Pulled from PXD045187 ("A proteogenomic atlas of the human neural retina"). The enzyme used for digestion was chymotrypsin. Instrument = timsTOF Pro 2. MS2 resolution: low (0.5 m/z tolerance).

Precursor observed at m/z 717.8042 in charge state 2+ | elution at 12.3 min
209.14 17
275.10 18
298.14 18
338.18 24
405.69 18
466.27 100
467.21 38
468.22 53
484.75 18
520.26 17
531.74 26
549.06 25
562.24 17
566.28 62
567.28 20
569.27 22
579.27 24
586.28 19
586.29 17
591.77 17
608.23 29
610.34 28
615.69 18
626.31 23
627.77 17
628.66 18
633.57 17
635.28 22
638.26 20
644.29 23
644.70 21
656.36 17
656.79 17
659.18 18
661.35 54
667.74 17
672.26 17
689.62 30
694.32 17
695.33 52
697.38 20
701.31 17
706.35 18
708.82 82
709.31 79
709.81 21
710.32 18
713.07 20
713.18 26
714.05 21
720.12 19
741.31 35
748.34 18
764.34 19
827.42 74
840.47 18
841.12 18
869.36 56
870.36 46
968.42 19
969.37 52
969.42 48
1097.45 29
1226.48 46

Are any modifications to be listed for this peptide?
The answer is yes: carbamidomethylation on C7.

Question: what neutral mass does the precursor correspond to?
Take the m/z, subtract 1.00728, multiply what remains by 2, and you get 1433.594 Da.

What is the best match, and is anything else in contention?
HAEEVQC(+57.02)DGRSF
Probability: 99%

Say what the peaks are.
b2 (209.14) | b3 (338.18) | y4 (466.27) | y8^2+ (484.75) | b5 (566.28) | b5 isotope (567.28) | b10^2+ (591.77) | b6 (694.32) | precursor-H2O^2+ (708.82) | y6 (741.31) | y7 (869.36) | y8 (968.42) | b8 (969.37) | y9 (1097.45) | y10 (1226.48)